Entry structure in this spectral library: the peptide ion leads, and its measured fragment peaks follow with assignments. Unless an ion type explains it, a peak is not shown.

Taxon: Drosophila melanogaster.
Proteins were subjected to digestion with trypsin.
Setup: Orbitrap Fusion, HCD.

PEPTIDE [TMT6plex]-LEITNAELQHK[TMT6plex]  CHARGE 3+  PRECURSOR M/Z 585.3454
BEGIN PEAKS
'110.071': 49 <imm H>
'197.128': 4 <internal IT-H2O>
'198.087': 8 <internal TN-H2O>
'201.087': 5 <internal AE>
'215.138': 5 <internal IT>
'216.098': 7 <internal TN>
'230.170': 84 <cleaved tag>
'242.150': 3 <internal LQ>
'243.133': 3 <internal EI>
'257.170': 44 <y2 2+>
'312.686': 22 <y3-NH3 2+>
'314.171': 4 <internal AEL>
'315.259': 18 <a1>
'343.254': 57 <b1>
'376.275': 100 <y1>
'377.742': 3 <y4 2+>
'433.258': 4 <y5-H2O 2+>
'444.302': 14 <a2>
'472.296': 99 <b2>
'495.323': 4 <y2-H2O>
'513.334': 93 <y2>
'557.386': 52 <a3>
'579.670': 3 <precursor-NH3 3+>
'623.382': 10 <y3-H2O>
'624.366': 32 <y3-NH3>
'641.392': 19 <y3>
'658.432': 4 <a4>
'668.417': 23 <b4-H2O>
'686.427': 38 <b4>
'737.450': 4 <y4-NH3>
'754.475': 18 <y4>
'772.476': 9 <a5>
'782.458': 7 <b5-H2O>
'800.470': 71 <b5>
'843.512': 8 <a6>
'871.507': 49 <b6>
'883.519': 7 <y5>
'954.556': 3 <y6>
'972.554': 13 <a7>
'983.528': 6 <b7-NH3>
'1000.550': 61 <b7>
'1113.634': 9 <b8>
'1241.693': 7 <b9>
END PEAKS
Conf.: 99%